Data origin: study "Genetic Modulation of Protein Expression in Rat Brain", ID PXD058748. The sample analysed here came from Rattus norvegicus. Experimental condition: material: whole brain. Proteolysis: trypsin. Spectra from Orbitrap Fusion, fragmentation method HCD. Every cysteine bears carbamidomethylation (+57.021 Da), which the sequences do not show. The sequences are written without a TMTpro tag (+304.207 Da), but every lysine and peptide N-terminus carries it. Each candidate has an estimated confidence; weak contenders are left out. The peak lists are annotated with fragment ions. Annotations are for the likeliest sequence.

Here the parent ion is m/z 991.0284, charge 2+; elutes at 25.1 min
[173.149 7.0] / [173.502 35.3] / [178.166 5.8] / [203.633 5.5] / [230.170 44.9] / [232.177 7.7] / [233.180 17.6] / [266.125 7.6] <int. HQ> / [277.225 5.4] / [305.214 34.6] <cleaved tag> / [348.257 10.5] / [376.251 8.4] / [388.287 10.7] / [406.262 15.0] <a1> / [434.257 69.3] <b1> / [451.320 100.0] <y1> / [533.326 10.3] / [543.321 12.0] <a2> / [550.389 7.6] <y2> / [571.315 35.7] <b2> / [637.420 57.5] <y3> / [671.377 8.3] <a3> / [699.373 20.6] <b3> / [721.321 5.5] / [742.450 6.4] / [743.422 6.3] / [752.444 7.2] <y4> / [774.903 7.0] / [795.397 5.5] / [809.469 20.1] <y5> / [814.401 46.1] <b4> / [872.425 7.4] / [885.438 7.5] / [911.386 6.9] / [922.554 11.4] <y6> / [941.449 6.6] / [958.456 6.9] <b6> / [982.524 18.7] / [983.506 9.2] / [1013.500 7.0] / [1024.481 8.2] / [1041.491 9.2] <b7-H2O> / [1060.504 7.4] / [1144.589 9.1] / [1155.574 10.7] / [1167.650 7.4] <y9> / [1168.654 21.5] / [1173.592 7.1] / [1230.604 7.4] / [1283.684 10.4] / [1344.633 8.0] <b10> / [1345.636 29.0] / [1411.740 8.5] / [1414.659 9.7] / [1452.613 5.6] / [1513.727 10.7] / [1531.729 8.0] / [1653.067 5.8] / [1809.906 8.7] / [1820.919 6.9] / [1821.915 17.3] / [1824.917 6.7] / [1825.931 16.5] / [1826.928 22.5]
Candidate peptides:
- EHQDGSTLGDSVK [confident, 99%]
Formula: C71[13C]14H139N19[15N]4O30
Theoretical neutral mass: 1980.0409 Da
Share of listed intensity explained: 49%
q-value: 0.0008
Neutral mass: 1980.042 Da
Order not fixed by the main ion series: G5-S6